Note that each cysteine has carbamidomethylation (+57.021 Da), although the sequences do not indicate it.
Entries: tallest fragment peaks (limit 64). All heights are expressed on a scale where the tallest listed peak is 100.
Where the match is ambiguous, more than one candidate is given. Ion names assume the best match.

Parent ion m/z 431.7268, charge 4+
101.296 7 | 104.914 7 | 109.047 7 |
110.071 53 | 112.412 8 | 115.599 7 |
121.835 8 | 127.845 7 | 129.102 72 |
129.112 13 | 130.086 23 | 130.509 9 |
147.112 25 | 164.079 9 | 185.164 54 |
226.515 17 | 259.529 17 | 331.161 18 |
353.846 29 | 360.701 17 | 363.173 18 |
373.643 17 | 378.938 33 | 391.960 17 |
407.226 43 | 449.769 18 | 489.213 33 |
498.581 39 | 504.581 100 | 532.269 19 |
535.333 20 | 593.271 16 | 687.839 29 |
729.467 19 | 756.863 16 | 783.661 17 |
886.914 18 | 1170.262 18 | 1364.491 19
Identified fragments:
| m/z | ion |
|---|---|
| 147.112 | y1 |
| 407.226 | y3 |
| 687.839 | y11++ |
| 504.581 | y12+++ |
| 129.102 | y1-H2O |
| 130.086 | y1-NH3 |
| 185.164 | a2 |
| 110.071 | Imm-H |
| 129.112 | Imm-R |
Call: LVHERTHSNDKPYK (strong)
PTMs: none
Mass error: -1.2 ppm
Intensity explained: 45%
Bonds covered: 4 of 13
Observed mass: 1722.878 Da
Order not shown by the fragments: L1-V2, E4-K11, P12-Y13

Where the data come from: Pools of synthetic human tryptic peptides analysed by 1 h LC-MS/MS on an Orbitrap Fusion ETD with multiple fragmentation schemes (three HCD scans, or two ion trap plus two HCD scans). Conditions of this sample: run type: standard. The peptide ions were fragmented by HCD. Source: synthetic peptides.